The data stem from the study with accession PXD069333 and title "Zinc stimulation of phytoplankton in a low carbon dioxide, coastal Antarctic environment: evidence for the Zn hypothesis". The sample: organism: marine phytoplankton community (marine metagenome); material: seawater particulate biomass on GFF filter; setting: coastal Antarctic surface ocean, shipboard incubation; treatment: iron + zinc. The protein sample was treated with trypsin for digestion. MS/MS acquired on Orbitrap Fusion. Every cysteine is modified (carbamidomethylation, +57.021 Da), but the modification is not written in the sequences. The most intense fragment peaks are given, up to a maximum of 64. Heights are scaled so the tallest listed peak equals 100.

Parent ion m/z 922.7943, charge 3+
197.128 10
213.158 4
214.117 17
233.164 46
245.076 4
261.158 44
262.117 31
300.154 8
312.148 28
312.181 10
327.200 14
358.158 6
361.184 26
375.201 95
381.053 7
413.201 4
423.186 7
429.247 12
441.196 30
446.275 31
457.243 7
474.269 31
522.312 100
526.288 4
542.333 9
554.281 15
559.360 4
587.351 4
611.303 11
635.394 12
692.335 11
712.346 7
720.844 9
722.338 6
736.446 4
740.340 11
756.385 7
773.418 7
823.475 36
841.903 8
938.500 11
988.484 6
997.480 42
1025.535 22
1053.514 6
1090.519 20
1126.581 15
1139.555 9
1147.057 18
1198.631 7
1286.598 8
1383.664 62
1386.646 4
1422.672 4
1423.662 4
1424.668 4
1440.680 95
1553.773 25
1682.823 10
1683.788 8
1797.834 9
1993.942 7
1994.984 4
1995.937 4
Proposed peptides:
1. IFNVLGEPVDELGPCTSDSTLPIHR [99%]
Mods: only the fixed ones
Calculated monoisotopic mass: 2765.3694 Da
Mass error: -3.0 ppm
Intensity explained: 88%
Backbone bonds with an ion: 19 of 24
Residues the ladder does not order: I1-F2, G6-E7, P8-V9, P22-I23, H24-R25
Fragment matches: 312.18 [y2 +HR] | 522.31 [y4 +PI] | 635.39 [y5 +L] | 736.45 [y6 +T] | 823.48 [y7 +S] | 938.50 [y8 +D] | 1025.54 [y9 +S] | 1126.58 [y10 +T] | 1286.60 [y11 +C] | 1383.66 [y12 +P] | 692.34 [y12++] | 1440.68 [y13 +G] | 720.84 [y13++] | 1553.77 [y14 +L] | 1682.82 [y15 +E] | 841.90 [y15++] | 1797.83 [y16 +D] | 1993.94 [y18 +PV] | 997.48 [y18++] | 1090.52 [y20++ +GE] | 1147.06 [y21++ +L] | 261.16 [b2 +IF] | 375.20 [b3 +N] | 474.27 [b4 +V] | 587.35 [b5 +L] | 773.42 [b7 +GE] | 1422.67 [y13-H2O] | 1423.66 [y13-NH3] | 988.48 [y18-H2O++] | 457.24 [b4-NH3] | 756.39 [b7-NH3] | 233.16 [a2] | 446.28 [a4] | 559.36 [a5] | 197.13 [internal-PV] | 213.16 [internal-VL] | 214.12 [internal-NV] | 245.08 [internal-DE] | 262.12 [internal-FN] | 300.15 [internal-LGE] | 327.20 [internal-NVL] | 358.16 [internal-DEL] | 361.18 [internal-FNV] | 441.20 [internal-EPVD] | 554.28 [internal-PVDEL] | 611.30 [internal-PVDELG] | 1424.67 [y13-NH3 13C]